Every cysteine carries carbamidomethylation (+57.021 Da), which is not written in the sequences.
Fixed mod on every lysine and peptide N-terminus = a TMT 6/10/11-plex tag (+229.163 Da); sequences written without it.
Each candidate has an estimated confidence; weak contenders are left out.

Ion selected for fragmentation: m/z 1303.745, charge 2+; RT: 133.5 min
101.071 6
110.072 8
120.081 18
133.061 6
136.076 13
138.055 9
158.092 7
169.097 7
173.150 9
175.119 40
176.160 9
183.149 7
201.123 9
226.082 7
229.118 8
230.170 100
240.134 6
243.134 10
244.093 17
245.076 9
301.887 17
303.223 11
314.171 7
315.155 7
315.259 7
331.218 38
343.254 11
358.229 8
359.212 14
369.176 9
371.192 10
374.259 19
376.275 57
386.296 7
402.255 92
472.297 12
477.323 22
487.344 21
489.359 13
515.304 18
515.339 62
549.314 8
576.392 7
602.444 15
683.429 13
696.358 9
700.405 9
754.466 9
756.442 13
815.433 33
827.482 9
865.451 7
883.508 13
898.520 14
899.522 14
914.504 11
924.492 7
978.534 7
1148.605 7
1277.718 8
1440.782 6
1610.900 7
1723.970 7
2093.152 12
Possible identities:
* TALPAAELGLYSLVLSGALAYAGR | 99%
Molecular formula: C117[13C]4H197N28[15N]O34 | Monoisotopic mass: 2605.4682 Da | Bonds covered: 12 of 23 | Taxon: Mus musculus | Measured neutral mass: 2605.475 Da
What each peak is: 175.119 [y1] | 865.451 [y9] | 978.534 [y10] | 1277.718 [y13] | 1440.782 [y14] | 1610.900 [y16] | 1723.970 [y17] | 331.218 [b1] | 402.255 [b2] | 515.339 [b3] | 683.429 [b5] | 754.466 [b6] | 883.508 [b7] | 158.092 [y1-NH3] | 303.223 [a1] | 374.259 [a2] | 487.344 [a3] | 240.134 [int PAA] | 314.171 [int AEL] | 369.176 [int PAAE] | 371.192 [int AELG] | 136.076 [imm Y] | 230.170 [whole tag]

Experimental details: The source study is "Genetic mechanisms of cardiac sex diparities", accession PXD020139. The sample was sourced from Mus musculus. The peptides come from proteins digested with trypsin. For these measurements the instrument was Q Exactive HF and fragmentation was done by HCD.